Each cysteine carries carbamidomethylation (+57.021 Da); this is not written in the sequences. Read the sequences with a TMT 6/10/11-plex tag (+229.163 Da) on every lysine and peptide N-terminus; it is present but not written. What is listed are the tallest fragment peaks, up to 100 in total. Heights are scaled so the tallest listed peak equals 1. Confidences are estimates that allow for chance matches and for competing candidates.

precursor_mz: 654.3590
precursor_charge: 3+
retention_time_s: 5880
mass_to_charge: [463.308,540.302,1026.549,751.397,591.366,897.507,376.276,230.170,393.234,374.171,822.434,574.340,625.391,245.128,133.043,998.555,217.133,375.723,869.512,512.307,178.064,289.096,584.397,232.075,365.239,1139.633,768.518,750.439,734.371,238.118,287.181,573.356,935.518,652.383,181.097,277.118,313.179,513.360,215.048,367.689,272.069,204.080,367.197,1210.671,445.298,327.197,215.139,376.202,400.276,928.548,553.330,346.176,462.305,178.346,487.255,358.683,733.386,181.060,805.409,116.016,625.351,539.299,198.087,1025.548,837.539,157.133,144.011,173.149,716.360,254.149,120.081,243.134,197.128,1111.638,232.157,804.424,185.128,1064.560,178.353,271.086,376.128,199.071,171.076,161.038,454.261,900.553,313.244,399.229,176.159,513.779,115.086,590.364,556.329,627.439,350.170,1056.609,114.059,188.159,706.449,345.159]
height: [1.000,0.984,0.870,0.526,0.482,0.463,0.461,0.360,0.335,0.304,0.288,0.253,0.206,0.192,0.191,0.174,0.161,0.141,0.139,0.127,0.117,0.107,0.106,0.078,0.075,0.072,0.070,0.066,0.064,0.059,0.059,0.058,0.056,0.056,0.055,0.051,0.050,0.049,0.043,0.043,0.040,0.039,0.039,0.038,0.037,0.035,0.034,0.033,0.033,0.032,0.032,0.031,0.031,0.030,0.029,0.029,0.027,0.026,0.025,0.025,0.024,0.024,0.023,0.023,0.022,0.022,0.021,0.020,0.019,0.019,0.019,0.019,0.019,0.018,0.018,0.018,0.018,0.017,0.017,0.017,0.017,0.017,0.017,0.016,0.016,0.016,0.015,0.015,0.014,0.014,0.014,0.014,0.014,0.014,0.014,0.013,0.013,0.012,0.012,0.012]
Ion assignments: y1 +K 376.276; y2 +S 463.308; y2^2 232.157; y3 +Q 591.366; y4 +C 751.397; y4^2 376.202; y5 +A 822.434; y6 +L 935.518; y7 +E 1064.560; b1 +Y 393.234; b2 +F 540.302; b4 +LP 750.439; b5 +F 897.507; b6 +E 1026.549; b7 +L 1139.633; b8 +A 1210.671; y2-18 445.298; y3-18 573.356; y3-17 574.340; y3-18^2 287.181; y4-18 733.386; y4-17 734.371; y4-18^2 367.197; y4-17^2 367.689; y5-18 804.424; y5-17 805.409; a1 365.239; a2 512.307; a3 625.391; a5 869.512; a6 998.555; a7 1111.638; int. LA-28 157.133; int. LA 185.128; int. AC-28 204.080; int. EL-28 215.139; int. PF-28 217.133; int. AC 232.075; int. EL 243.134; int. PF 245.128; int. FE 277.118; int. CQ 289.096; int. LAC 345.159; int. PFE 374.171; int. CQS 376.128; int. LPFE 487.255; imm(F) 120.081; imm(C(cam)) 133.043; cleaved tag 230.170
Proposed peptide: YFLPFELACQSK
Chance of being right: 99%
Calculated monoisotopic mass: 1960.0534 Da
Backbone bonds with an ion: 10 of 11
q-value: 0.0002
Neutral mass: 1960.055 Da
Stretches of unproven order: L3-P4

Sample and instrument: The study's record names Homo sapiens and Mus musculus. Sample details: material: patient-derived xenograft tumor; clinical group: ER-positive breast cancer; fraction: 04. Enzyme: trypsin. Recorded with HCD fragmentation (instrument: LTQ Orbitrap).